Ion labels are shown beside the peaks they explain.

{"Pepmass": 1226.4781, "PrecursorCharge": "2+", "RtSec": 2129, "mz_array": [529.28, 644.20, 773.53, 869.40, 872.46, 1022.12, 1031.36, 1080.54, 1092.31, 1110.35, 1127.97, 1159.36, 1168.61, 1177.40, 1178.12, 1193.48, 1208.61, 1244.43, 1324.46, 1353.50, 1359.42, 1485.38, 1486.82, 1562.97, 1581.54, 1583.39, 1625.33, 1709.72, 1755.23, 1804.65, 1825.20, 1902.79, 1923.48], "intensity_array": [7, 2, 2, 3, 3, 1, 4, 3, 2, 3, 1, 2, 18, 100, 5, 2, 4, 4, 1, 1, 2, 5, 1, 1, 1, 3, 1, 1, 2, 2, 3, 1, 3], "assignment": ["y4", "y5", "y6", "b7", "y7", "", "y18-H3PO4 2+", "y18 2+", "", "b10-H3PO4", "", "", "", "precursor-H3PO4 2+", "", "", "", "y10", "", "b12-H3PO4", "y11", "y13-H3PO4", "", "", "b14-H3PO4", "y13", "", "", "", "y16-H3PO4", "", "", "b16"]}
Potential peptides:
1. YEKEFGDGS[Phospho]DENEVEDQEPR [very high, 99%]
Modified residues: phosphorylation on S9; Calculated monoisotopic mass: 2450.9387 Da; Explained intensity: 76%; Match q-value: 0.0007; Protein match: DnaJ homolog subfamily C member 21 (Dnajc21, E9Q8D0); Protein positions: 275-294; Organism: Mus musculus; Measured neutral mass: 2450.942 Da; Residues whose order the peaks leave open: Y1-E2, K3-D7, G8-S9, E11-E13, Q17-R20

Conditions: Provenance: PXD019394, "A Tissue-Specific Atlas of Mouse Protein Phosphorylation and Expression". Sample organism: Mus musculus. Experimental condition: run type: fraction series; material: testis; extract: phosphopeptides, SCX-IMAC enrichment; fraction: 9. Digested with trypsin. Mass spectrometer: LTQ Orbitrap. Fragmentation method: CID. The fragment scans are low resolution (about ±0.5 m/z).